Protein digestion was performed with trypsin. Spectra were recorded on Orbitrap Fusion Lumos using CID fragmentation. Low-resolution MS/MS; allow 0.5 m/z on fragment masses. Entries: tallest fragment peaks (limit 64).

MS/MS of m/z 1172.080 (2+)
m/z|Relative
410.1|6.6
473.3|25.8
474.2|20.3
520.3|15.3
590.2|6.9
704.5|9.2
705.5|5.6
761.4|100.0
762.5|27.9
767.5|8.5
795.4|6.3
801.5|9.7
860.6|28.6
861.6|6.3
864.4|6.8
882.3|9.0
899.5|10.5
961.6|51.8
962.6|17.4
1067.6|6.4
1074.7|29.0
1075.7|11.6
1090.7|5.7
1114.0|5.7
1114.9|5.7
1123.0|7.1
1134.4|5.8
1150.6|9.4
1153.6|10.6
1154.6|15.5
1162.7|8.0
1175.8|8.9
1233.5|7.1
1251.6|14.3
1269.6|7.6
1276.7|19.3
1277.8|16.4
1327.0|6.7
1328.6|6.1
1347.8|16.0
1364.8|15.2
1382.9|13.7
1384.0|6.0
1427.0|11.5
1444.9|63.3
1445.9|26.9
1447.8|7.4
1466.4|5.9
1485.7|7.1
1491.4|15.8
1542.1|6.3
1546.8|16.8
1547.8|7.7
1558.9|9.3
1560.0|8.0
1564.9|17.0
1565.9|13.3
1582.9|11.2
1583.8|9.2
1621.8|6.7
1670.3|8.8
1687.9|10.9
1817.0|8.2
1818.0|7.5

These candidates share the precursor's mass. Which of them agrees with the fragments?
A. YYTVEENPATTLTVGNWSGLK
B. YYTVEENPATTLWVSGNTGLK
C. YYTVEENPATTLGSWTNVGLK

Candidate A: YYTVEENPATTLTVGNWSGLK.

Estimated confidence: almost certain, 99%
Identified fragments: y7 761.4; y14 1444.9; y9 961.6; y10 1074.7; y8 860.6; y7 iso1 762.5; y14 iso1 1445.9; y12 1276.7; y9 iso1 962.6; b14-H2O 1564.9; y12 iso1 1277.8; y13 1347.8; b12-H2O 1364.8; b11-H2O 1251.6; b14-H2O iso1 1565.9; y10 iso1 1075.7; b14 1582.9; y16 1687.9; b7 899.5; b10-H2O 1150.6; y15 1558.9; y6 704.5; b14 iso1 1583.8; b7-NH3 882.3; y11 1175.8; b6-H2O 767.5; y17 1817.0; y15 iso1 1560.0; b11 1269.6; y17 iso1 1818.0; b15-H2O 1621.8; b9 1067.6; y8 iso1 861.6; y20^2 1090.7